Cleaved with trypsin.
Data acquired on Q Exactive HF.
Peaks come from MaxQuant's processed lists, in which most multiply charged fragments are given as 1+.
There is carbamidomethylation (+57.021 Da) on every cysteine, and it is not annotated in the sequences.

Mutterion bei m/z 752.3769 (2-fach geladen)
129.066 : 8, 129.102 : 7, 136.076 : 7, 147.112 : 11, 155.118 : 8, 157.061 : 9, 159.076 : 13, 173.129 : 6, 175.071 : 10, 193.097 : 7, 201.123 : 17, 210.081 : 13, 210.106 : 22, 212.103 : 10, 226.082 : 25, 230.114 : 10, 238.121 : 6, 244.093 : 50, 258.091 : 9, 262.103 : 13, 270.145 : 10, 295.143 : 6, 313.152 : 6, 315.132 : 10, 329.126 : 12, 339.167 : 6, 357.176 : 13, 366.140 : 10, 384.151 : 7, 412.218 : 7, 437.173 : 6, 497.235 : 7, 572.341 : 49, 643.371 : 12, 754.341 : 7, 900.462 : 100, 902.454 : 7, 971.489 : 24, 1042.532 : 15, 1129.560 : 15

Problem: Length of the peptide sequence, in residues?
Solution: Its length is 15 residues.

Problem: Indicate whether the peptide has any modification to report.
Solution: The answer is no.

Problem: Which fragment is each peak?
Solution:
| m/z | ion |
|---|---|
| 147.112 | y1 +K |
| 572.341 | y5 |
| 643.371 | y6 +A |
| 900.462 | y8 +PC |
| 971.489 | y9 +A |
| 1042.532 | y10 +A |
| 1129.560 | y11 +S |
| 175.071 | b2 +SS |
| 262.103 | b3 +S |
| 129.102 | y1-H2O |
| 157.061 | b2-H2O |
| 244.093 | b3-H2O |
| 357.176 | b4-H2O |
| 159.076 | internal SA |
| 173.129 | internal SL-CO |
| 201.123 | internal SL |
| 212.103 | internal PN |
| 230.114 | internal SAA |
| 258.091 | internal PC |
| 313.152 | internal PNT |
| 329.126 | internal APC |

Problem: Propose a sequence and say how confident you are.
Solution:
1. SSSLSAAPCAPNTLK, 0.99